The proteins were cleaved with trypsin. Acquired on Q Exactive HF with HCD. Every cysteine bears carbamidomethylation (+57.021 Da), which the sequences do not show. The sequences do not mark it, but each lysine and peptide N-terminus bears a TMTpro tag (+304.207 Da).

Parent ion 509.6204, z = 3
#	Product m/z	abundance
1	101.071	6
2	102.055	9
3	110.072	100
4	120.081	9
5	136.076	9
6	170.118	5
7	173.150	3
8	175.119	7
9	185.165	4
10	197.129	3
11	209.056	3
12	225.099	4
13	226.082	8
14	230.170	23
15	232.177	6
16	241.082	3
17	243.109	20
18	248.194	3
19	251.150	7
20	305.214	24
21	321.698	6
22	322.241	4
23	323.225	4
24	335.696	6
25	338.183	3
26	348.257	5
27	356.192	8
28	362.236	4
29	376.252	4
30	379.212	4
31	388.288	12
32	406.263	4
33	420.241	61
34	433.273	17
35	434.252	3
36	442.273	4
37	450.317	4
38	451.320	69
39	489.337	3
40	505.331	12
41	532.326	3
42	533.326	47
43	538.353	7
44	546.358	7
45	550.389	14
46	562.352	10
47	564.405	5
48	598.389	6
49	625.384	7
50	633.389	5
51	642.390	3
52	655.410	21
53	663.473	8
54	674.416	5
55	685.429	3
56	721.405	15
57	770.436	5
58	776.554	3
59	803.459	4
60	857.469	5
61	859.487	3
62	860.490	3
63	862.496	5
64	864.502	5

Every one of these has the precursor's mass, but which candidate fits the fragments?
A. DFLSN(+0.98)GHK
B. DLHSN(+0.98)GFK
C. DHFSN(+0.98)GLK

B = DLHSN(+0.98)GFK. The b and y ion matches total 2 for A, 9 for B and 3 for C.

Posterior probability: 0.99
Peaks accounted for:
mz,ion
110.072,immonium H
120.081,immonium F
225.099,int(HS)
251.150,int(LH)
305.214,intact tag
335.696,b3(2+)
338.183,int(LHS)
379.212,b4(2+)
420.241,b1
451.320,y1
505.331,a2
533.326,b2
598.389,y2
642.390,a3
655.410,y3
770.436,y4
857.469,y5